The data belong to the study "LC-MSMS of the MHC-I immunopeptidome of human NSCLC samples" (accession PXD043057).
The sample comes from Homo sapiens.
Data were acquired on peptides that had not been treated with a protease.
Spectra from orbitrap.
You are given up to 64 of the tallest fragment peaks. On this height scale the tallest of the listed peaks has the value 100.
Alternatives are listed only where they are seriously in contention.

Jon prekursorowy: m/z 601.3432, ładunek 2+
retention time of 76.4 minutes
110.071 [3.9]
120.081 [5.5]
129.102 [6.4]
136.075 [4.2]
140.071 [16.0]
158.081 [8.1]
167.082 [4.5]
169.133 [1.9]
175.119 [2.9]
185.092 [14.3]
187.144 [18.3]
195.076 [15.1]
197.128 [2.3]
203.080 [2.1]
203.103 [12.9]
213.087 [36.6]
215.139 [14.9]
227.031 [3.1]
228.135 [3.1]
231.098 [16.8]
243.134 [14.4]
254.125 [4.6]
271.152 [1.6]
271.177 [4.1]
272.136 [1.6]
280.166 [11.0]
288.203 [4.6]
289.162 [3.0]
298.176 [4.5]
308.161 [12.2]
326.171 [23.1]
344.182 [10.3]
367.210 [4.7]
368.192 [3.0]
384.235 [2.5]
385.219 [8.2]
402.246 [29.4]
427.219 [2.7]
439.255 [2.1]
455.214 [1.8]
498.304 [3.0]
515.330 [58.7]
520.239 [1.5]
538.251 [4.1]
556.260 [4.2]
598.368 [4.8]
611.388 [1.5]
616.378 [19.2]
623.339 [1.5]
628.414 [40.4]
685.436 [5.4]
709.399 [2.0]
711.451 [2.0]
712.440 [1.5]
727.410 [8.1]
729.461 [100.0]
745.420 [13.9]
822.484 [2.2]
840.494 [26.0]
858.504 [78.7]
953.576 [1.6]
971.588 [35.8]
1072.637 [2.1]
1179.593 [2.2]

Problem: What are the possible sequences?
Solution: ETLETIINRL [near certain, 99%]

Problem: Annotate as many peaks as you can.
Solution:
187.144 → TL-CO internal
197.128 → TL-H2O internal
203.103 → a2
213.087 → b2-H2O
215.139 → TL internal
228.135 → IN internal
231.098 → b2
243.134 → LE internal
271.152 → NR internal
271.177 → y2-NH3
288.203 → y2
326.171 → b3-H2O
344.182 → b3
384.235 → y3-H2O
385.219 → y3-NH3
402.246 → y3
455.214 → b4-H2O
498.304 → y4-NH3
515.330 → y4
556.260 → b5-H2O
611.388 → y5-NH3
628.414 → y5
711.451 → y6-H2O
712.440 → y6-NH3
729.461 → y6
840.494 → y7-H2O
858.504 → y7
953.576 → y8-H2O
971.588 → y8
1072.637 → y9